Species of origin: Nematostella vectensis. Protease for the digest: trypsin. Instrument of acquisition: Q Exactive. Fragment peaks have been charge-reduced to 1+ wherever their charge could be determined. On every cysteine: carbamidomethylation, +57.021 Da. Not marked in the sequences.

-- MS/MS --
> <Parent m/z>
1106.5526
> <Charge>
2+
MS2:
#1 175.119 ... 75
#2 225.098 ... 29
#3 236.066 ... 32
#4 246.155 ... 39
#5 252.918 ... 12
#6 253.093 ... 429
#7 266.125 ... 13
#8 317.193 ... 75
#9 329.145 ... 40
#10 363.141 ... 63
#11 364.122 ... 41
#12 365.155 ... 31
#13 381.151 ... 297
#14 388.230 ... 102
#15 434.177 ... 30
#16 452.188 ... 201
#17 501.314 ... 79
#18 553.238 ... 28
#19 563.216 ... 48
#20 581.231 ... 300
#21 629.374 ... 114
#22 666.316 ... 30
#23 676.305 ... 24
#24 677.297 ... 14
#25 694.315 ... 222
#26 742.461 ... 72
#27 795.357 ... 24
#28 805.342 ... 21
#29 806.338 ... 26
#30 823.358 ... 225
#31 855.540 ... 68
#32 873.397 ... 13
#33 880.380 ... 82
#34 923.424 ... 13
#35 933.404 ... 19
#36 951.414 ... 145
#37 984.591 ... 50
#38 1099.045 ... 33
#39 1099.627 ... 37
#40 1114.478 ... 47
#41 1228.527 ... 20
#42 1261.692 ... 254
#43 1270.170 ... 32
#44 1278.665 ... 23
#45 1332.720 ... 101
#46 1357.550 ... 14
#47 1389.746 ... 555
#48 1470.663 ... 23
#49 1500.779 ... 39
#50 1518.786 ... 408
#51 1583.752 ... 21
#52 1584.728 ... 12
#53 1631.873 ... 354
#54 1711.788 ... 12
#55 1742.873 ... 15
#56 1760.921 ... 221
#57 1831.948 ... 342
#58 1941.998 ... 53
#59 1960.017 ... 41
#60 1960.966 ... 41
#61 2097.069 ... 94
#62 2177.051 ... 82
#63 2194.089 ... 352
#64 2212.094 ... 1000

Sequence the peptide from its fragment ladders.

Precursor at m/z 1106.5526 and 2+, hence neutral mass 2211.091 Da.

From the C-terminus, the y series, with water plus one proton (19.018) as its origin:
y1 175.119: +156.101 = R
y2 246.155: +71.036 = A
y3 317.193: +71.038 = A
y4 388.230: +71.037 = A
y5 501.314: +113.084 = L/I
y6 629.374: +128.060 = Q
y7 742.461: +113.087 = L/I
y8 855.540: +113.079 = L/I
y9 984.591: +129.051 = E
y11 1261.692: +277.101 = a gap that could be N + Y
y12 1332.720: +71.028 = A
y13 1389.746: +57.026 = G
y14 1518.786: +129.040 = E
y15 1631.873: +113.087 = L/I
y16 1760.921: +129.048 = E
y17 1831.948: +71.027 = A
y18 1960.017: +128.069 = Q
y19 2097.069: +137.052 = H
From the last y ion up to MH+: 115.03 = D

From a start of one proton (1.007), the b ions read from the N-terminal end:
b2 253.093: +252.086 = a gap that could be D + H
b3 381.151: +128.058 = Q
b4 452.188: +71.037 = A
b5 581.231: +129.043 = E
b6 694.315: +113.084 = L/I
b7 823.358: +129.043 = E
b8 880.380: +57.022 = G
b9 951.414: +71.034 = A
b10 1114.478: +163.064 = Y
b11 1228.527: +114.049 = N
b(n) 1711.788: +483.261 = a gap of unknown composition

The peptide assignment is DHQAELEGAYNELLQLAAAR, for which the calculated mass is 2211.092 Da. The masses do not tell L from I, so that choice is not read from the ladders.

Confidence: 99%
Labelled peaks:
175.119: y1 +R
246.155: y2 +A
317.193: y3 +A
388.230: y4 +A
501.314: y5 +L
629.374: y6 +Q
742.461: y7 +L
855.540: y8 +L
984.591: y9 +E
1261.692: y11 +YN
1332.720: y12 +A
1389.746: y13 +G
1518.786: y14 +E
1631.873: y15 +L
1760.921: y16 +E
1831.948: y17 +A
1960.017: y18 +Q
2097.069: y19 +H
253.093: b2 +DH
381.151: b3 +Q
452.188: b4 +A
581.231: b5 +E
694.315: b6 +L
823.358: b7 +E
880.380: b8 +G
951.414: b9 +A
1114.478: b10 +Y
1228.527: b11 +N
1711.788: b15
1500.779: y14-H2O
1941.998: y18-H2O
363.141: b3-H2O
364.122: b3-NH3
434.177: b4-H2O
563.216: b5-H2O
676.305: b6-H2O
805.342: b7-H2O
806.338: b7-NH3
933.404: b9-H2O
225.098: a2
553.238: a5
666.316: a6
795.357: a7
923.424: a9
2212.094: prec
266.125: internal HQ
329.145: internal QAE